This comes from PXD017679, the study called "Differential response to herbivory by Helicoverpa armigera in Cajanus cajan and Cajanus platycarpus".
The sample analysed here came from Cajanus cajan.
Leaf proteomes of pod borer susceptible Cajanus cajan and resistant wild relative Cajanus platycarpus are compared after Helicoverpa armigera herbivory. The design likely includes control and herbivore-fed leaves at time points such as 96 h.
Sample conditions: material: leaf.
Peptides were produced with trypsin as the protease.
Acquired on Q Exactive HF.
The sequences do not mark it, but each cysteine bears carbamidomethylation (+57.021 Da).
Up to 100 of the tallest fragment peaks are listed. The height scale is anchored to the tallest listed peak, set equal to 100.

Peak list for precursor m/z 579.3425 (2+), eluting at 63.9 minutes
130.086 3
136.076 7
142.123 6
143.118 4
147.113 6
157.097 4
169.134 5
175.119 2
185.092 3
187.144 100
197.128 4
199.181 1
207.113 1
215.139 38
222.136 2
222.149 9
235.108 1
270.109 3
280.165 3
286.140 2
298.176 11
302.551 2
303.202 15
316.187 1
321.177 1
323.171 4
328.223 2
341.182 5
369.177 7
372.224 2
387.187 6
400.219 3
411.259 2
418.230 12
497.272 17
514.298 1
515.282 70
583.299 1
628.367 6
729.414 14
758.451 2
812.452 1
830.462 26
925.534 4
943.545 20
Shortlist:
#1 TIITTLPN[Deamidated]GVK, 0.99
Mass error: +0.1 ppm
Share of listed intensity explained: 80%
Backbone bonds with an ion: 8 of 10
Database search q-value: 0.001
Protein's organism: Cajanus cajan
Residues whose order the peaks leave open: T1-I2, G9-V10
Marked peaks: 130.086 -> y1-NH3; 147.113 -> y1; 157.097 -> internal-GV; 187.144 -> a2; 197.128 -> b2-H2O; 215.139 -> b2; 270.109 -> internal-PN[Deamidated]G; 298.176 -> internal-ITT-H2O; 303.202 -> y3; 316.187 -> internal-ITT; 328.223 -> b3; 369.177 -> internal-PN[Deamidated]GV; 400.219 -> y4-H2O; 411.259 -> b4-H2O; 418.230 -> y4; 515.282 -> y5; 628.367 -> y6; 729.414 -> y7; 812.452 -> y8-H2O; 830.462 -> y8; 925.534 -> y9-H2O; 943.545 -> y9